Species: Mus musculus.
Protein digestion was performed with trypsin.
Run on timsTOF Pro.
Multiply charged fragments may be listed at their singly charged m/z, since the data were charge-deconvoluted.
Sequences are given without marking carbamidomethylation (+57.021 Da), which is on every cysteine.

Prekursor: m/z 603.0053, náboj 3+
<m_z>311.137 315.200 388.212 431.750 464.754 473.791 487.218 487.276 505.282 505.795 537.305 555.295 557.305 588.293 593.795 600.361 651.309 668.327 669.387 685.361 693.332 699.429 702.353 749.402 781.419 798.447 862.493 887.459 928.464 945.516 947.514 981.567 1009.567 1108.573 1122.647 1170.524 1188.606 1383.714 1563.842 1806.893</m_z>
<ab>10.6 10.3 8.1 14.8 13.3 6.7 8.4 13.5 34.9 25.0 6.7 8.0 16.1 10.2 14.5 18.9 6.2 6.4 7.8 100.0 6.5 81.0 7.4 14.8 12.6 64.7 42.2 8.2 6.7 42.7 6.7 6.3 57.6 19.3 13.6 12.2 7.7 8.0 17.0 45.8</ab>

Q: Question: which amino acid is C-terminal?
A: Lysine, K.

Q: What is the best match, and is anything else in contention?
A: LHHVLVYFIQNQAPK, confident

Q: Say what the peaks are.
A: internal YF (311.137), y(3) (315.200), b(3) (388.212), b(7)(2+) (431.750), b(4) (487.276), b(8)(2+) (505.282), y(5) (557.305), b(5) (600.361), y(6) (685.361), b(6) (699.429), y(7)-NH3 (781.419), y(7) (798.447), b(7) (862.493), y(8) (945.516), a(8) (981.567), b(8) (1009.567), y(9) (1108.573), b(9) (1122.647), b(13) (1563.842)

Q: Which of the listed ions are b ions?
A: b3, b4, b5, b6, b7, b8, b9 and b13.

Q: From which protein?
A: Ubiquitin carboxyl-terminal hydrolase 25 (Usp25, P57080), residues 804 to 818.

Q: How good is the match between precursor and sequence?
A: m/z calculated: 603.0053. Resulting error: 0.0 ppm.

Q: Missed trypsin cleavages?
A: The peptide contains none.